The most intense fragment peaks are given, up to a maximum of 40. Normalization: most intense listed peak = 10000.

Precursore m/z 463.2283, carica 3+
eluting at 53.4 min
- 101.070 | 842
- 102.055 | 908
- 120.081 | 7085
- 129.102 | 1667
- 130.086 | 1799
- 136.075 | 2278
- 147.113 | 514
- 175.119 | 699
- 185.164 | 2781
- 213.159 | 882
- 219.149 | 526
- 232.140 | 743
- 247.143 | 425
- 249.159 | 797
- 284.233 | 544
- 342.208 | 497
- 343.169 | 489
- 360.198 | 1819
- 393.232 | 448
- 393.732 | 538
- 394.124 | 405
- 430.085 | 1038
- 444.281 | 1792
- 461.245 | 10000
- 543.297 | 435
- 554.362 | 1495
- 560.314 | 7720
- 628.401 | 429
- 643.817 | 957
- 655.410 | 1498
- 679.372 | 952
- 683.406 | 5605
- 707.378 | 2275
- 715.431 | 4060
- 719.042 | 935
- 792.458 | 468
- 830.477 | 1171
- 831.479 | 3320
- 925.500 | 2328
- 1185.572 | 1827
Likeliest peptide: TTDDYLKEFQK
How sure: secure, 99%
Chemical formula: C62H94N14O22
Mass error: -2.6 ppm
Explained intensity: 26%
Bond coverage: 5 of 10
Source protein: Dynein heavy chain at 62B (Dhc62B, Q7KVA7)
Protein's organism: Drosophila melanogaster
Order not fixed by the main ion series: D3-Y5, K7-Q10
Peak assignments: {"101.070": "imm(Q)", "102.055": "imm(E)", "120.081": "imm(F)", "129.102": "y1-H2O", "130.086": "y1-NH3", "136.075": "imm(Y)", "147.113": "y1", "394.124": "internal-DDY", "643.817": "y10^2+", "679.372": "y5", "792.458": "y6", "1185.572": "y9"}

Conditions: Sample origin: Drosophila melanogaster. Recorded for this sample: strain: w1118; material: sperm from seminal vesicles; time: 7 days old; medium: cornmeal medium. Protein cleavage by trypsin. Mass spectrometer: Q Exactive.